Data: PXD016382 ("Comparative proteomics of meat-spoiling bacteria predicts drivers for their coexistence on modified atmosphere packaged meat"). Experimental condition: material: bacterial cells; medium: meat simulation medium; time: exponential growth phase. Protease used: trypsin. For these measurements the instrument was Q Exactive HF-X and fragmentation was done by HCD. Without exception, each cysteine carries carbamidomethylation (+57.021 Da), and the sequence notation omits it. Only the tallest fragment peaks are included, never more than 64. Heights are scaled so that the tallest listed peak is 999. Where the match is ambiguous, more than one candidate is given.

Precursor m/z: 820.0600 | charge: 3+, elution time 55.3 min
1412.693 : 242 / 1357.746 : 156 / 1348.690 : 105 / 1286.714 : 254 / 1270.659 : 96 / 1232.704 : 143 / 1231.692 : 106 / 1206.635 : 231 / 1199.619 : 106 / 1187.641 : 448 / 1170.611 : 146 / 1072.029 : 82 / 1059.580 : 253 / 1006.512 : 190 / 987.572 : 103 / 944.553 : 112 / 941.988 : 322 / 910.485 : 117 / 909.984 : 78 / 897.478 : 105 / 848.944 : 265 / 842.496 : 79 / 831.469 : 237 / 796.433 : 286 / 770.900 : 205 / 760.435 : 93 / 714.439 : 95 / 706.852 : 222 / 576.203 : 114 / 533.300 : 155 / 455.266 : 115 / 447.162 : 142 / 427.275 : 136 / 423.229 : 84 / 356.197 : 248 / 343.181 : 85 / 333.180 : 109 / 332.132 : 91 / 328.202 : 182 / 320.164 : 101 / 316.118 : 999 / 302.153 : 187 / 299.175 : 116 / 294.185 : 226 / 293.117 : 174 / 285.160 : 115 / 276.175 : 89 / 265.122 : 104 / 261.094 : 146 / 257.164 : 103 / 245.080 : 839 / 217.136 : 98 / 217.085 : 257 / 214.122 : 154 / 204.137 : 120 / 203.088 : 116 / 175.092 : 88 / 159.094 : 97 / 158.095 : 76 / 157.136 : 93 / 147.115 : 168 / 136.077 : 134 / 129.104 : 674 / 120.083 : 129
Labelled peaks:
mz,ion
316.118,b3
245.080,b2
129.104,y1-H2O
941.988,y16^2
796.433,y6
848.944,y15^2
217.085,a2
1412.693,y12
294.185,y2
706.852,y12^2
770.900,y13^2
1006.512,y17^2
147.115,y1
261.094,internal ME
447.162,b4
136.077,imm(Y)
120.083,imm(F)
910.485,y16-CH4SO^2 iso1
203.088,internal AM
576.203,b5
1348.690,y12-CH4SO
897.478,y7
159.094,imm(W)
332.132,internal EAM
276.175,y2-H2O
175.092,internal AM-CO
343.181,internal WGV
423.229,y3
1072.029,y18^2
909.984,y16-CH4SO^2
Ranking:
#1 DEAMEWGVKPGDM(ox)VTPYIEFK, 0.99
Precursor mass error: +14.2 ppm | Protein match: M42 family metallopeptidase (RAK27_07355, A0AAW9JV50) | Protein positions: 147-167 | Taxon: Carnobacterium maltaromaticum